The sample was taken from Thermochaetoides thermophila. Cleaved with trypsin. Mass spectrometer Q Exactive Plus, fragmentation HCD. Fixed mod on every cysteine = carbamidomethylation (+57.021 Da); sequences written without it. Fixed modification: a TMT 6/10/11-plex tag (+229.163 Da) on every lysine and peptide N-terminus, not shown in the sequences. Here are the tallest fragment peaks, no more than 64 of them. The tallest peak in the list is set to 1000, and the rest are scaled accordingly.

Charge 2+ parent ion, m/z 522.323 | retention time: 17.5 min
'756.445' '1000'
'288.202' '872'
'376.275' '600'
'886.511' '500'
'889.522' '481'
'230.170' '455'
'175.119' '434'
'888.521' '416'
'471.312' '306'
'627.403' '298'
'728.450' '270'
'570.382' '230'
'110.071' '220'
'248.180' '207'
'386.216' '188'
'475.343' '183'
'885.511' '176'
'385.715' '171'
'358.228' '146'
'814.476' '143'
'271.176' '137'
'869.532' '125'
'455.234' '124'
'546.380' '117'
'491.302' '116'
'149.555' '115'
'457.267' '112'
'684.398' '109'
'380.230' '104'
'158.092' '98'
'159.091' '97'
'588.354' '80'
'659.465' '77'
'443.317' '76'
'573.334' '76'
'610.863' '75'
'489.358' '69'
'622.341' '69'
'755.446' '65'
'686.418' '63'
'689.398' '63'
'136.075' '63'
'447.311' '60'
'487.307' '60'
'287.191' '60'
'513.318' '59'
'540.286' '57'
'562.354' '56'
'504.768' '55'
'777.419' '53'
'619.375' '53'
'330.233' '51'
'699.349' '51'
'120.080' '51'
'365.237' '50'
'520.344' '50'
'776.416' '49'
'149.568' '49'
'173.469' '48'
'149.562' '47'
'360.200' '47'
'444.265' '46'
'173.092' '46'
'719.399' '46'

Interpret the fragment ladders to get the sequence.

A precursor at m/z 522.323 with charge 2+ means a neutral mass of 1042.631 Da.

y-ion series, C-terminus onward, starting at 19.018 (water plus a proton):
y1 175.119: +156.101 = R
y2 288.202: +113.083 = L/I
y ion 573.334: +285.132 = a gap that may be E + R, or V + W (this step gives no order)
y ion 686.418: +113.084 = L/I
Last y -> MH+ (whole peptide): 357.22 = a gap that may be Q, or A + G, after taking off the terminal +229.16 (this step gives no order)

b fragments, read from the N-terminus, starting with one proton (1.007):
b1 287.191: +286.184 = G with the terminal +229.16
b2 358.228: +71.037 = A
b3 471.312: +113.084 = L/I
b4 570.382: +99.070 = V
b5 627.403: +57.021 = G
b6 756.445: +129.042 = E
b7 869.532: +113.087 = L/I
Difference between MH+ less water and the last b ion: 156.10 = R

The spectrum is assigned to GAIVGELR, calculated mass 1042.634 Da. The steps do not tell L from I, so the letters chosen there are not shown by the ladders.

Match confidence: almost certain, 99%
Fragment annotation: y1-NH3+ = 158.092, y1+ = 175.119, whole tag = 230.170, y2-NH3+ = 271.176, b1+ = 287.191, y2+ = 288.202, a2+ = 330.233, b2+ = 358.228, a3+ = 443.317, b3+ = 471.312, prec-H2O++ = 513.318, b4+ = 570.382, y5+ = 573.334, b5+ = 627.403, y6+ = 686.418, a6+ = 728.450, b6+ = 756.445, b7+ = 869.532
Probable co-eluting peptide: SLGTTPGPMDK, 3+, precursor 521.29. Ions: y1+ = 376.275, b3+ = 487.307, y2+ = 491.302, b4+ = 588.354, y3+ = 622.341, b5+ = 689.398, y4+ = 719.399, y5+ = 776.416